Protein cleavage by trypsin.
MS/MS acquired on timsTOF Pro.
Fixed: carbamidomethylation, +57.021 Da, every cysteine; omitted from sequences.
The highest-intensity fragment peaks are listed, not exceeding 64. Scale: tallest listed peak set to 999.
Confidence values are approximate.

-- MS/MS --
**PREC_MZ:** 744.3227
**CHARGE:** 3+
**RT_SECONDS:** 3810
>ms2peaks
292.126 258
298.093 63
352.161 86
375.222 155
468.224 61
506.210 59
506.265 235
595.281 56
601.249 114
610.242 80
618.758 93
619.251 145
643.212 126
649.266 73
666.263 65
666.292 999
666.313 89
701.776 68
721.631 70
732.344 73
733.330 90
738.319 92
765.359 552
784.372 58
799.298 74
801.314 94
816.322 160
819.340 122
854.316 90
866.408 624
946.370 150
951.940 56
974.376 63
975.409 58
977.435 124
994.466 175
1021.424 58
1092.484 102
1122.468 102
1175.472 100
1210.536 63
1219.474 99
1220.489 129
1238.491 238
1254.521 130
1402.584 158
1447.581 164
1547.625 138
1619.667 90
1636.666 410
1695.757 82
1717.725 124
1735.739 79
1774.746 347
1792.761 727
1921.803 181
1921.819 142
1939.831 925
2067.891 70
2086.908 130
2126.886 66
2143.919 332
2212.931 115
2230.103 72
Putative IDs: {"SGFFGVHCETDQTVCMLDK": "near certain, 99%"}
Modified residues: only the fixed ones
Theoretical neutral mass: 2229.9493 Da
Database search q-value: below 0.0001
Neutral mass: 2229.946 Da
Stretches of unproven order: C8-E9, L17-K19
Assigned peaks: 292.13 (b3), 352.16 (int(GFF)), 375.22 (y3), 506.27 (y4), 595.28 (b6), 610.24 (b11-H2O++), 619.25 (b11++), 649.27 (y5-NH3), 666.29 (y5), 732.34 (b7), 738.32 (precursor-H2O+++), 765.36 (y6), 866.41 (y7), 977.44 (y8-NH3), 994.47 (y8), 1021.42 (b9), 1122.47 (b10), 1210.54 (y10), 1219.47 (b11-H2O), 1636.67 (y13), 1717.73 (y14-H2O), 1735.74 (y14), 1774.75 (y15-H2O), 1792.76 (y15), 1921.82 (y16-H2O), 1939.83 (y16), 2086.91 (y17), 2126.89 (y18-NH3), 2143.92 (y18)